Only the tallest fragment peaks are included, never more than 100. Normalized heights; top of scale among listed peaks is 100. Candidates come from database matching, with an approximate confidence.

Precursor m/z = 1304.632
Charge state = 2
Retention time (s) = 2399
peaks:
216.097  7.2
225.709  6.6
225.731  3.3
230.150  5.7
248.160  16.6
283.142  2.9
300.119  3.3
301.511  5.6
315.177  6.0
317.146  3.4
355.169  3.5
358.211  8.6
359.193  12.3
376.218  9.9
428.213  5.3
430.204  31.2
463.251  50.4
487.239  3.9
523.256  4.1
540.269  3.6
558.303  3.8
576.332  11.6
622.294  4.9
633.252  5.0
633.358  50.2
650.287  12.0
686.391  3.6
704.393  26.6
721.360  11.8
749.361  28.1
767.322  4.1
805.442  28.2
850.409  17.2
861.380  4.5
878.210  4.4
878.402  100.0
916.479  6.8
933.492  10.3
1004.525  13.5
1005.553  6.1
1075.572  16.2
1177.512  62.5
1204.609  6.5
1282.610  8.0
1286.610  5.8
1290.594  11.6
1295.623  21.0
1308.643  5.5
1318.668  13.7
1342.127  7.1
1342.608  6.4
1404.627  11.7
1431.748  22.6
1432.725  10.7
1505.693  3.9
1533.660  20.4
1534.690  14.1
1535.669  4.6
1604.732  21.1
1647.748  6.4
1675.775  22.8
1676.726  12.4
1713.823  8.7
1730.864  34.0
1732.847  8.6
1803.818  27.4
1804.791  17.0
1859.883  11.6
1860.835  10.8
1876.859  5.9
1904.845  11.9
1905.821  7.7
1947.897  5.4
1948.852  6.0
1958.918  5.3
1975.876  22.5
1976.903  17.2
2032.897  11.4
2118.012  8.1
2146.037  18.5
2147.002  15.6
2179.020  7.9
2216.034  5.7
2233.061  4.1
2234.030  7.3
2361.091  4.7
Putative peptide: TGRDGYVEPSDINEAAQTAGLSQTK
Conf.: 99%
Mods: none | Bonds covered: 18 of 24 | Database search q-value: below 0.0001 | Protein: DUF3052 domain-containing protein (OGH68_10710, A0ABY6I4L4)
Assignments:
m/z 216.10: internal-SQ
m/z 230.15: y2-H2O
m/z 248.16: y2
m/z 300.12: internal-PSD
m/z 315.18: b3
m/z 317.15: internal-SQT
m/z 358.21: y3-H2O
m/z 359.19: y3-NH3
m/z 376.22: y3
m/z 428.21: internal-INEA
m/z 430.20: b4
m/z 463.25: y4
m/z 576.33: y5
m/z 622.29: a6
m/z 633.25: b6-NH3
m/z 633.36: y6
m/z 650.29: b6
m/z 686.39: y7-H2O
m/z 704.39: y7
m/z 721.36: a7
m/z 749.36: b7
m/z 805.44: y8
m/z 850.41: a8
m/z 861.38: b8-NH3
m/z 878.40: b8
m/z 916.48: y9-NH3
m/z 933.49: y9
m/z 1004.53: y10
m/z 1075.57: y11
m/z 1177.51: b11
m/z 1204.61: y12
m/z 1290.59: b12
m/z 1295.62: parent-H2O²⁺
m/z 1318.67: y13
m/z 1404.63: b13
m/z 1431.75: y14
m/z 1505.69: a14
m/z 1533.66: b14
m/z 1604.73: b15
m/z 1675.78: b16
m/z 1713.82: y17-NH3
m/z 1730.86: y17
m/z 1803.82: b17
m/z 1859.88: y18
m/z 1876.86: a18
m/z 1904.85: b18
m/z 1947.90: a19
m/z 1975.88: b19
m/z 2032.90: b20
m/z 2118.01: a21
m/z 2146.04: b21
m/z 2179.02: y21
m/z 2216.03: b22-NH3
m/z 2233.06: b22
m/z 2361.09: b23

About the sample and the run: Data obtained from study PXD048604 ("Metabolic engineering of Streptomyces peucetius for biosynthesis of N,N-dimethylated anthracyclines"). The sample originates from Streptomyces peucetius subsp. caesius. Digestion of the proteins employed trypsin. Mass spectrometer: Q Exactive HF. Fragmentation method: HCD.